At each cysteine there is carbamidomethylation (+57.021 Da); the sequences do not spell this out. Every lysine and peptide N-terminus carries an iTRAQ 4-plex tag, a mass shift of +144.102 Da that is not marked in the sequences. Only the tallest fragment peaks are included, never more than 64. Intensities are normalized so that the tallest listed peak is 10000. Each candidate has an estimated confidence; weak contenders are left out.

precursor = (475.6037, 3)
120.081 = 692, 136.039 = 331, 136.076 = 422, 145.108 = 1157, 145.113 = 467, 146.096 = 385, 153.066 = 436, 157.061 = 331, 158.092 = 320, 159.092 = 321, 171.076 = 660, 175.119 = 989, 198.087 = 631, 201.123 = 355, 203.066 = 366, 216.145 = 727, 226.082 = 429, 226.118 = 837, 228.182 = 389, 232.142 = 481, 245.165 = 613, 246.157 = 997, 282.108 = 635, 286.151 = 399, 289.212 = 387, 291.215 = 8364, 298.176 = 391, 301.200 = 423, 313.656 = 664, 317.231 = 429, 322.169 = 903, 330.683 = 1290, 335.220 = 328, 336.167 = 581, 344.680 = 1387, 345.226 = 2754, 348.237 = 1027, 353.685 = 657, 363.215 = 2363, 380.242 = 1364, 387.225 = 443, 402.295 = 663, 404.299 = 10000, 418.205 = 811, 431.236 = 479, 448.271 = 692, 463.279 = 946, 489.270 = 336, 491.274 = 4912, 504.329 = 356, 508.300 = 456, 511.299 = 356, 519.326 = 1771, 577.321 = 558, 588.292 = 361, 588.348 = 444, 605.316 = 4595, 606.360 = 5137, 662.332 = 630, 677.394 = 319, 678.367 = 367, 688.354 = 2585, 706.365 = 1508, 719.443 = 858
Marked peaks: 291.215 [y1 +K], 404.299 [y2 +L], 519.326 [y3 +D], 606.360 [y4 +S], 719.443 [y5 +L], 216.145 [b1 +A], 363.215 [b2 +F], 491.274 [b3 +Q], 605.316 [b4 +N], 706.365 [b5 +T], 588.348 [y4-H2O], 588.292 [b4-NH3], 688.354 [b5-H2O], 335.220 [a2], 463.279 [a3], 577.321 [a4], 678.367 [a5], 201.123 [internal LS], 203.066 [internal SD], 120.081 [imm(F)], 145.108 [whole tag]
Top hit: AFQNTLSDLK, 99%
Modified residues: only the fixed ones
Formula: C58[13C]6H105N15[15N]2O19
Mass error: -1.5 ppm
Observed mass: 1423.789 Da
Order not shown by the fragments: none

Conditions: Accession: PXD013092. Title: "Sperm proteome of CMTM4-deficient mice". The biological source of the sample is Mus musculus. Experimental condition: material: sperm; itraq mix: Cmtm4 knockout and wild type. Enzyme used for proteolysis: trypsin. Acquisition was done on Q Exactive.